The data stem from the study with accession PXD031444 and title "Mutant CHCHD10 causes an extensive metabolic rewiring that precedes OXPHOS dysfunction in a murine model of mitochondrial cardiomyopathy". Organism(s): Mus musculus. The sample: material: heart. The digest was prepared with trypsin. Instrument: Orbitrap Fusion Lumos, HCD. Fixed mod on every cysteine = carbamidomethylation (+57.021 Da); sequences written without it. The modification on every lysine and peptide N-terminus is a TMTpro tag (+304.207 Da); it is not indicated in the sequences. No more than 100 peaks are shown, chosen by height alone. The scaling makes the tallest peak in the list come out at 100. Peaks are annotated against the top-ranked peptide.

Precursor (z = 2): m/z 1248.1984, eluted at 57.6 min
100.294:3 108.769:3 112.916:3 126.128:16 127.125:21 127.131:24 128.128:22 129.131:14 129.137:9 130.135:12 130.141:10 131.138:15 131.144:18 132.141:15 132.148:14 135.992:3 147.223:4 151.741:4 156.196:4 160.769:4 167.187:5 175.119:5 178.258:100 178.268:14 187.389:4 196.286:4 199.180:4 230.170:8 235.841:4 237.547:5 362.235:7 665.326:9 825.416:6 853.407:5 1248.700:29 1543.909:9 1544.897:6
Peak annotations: 175.119 y1 +R | 1543.909 y10 | 362.235 b1 +G | 665.326 b4 +MGD | 853.407 b6 +ST | 126.128 tag reporter | 127.125 tag reporter | 127.131 tag reporter | 128.128 tag reporter | 129.131 tag reporter | 129.137 tag reporter | 130.135 tag reporter | 130.141 tag reporter | 131.138 tag reporter | 131.144 tag reporter | 132.141 tag reporter | 132.148 tag reporter
ID: GMGDSTVPEQQKVELLR [probable]
Modifications: only the fixed ones; Elemental formula: C95[13C]14H185N25[15N]4O34S; Calculated monoisotopic mass: 2494.3711 Da; Explained intensity: 51%; Bond coverage: 5 of 16; Source protein: Carnitine O-acetyltransferase (Crat, P47934); Protein's organism: Mus musculus; Precursor neutral mass: 2494.382 Da; Stretches of unproven order: M2-D4, S5-T6, P8-L16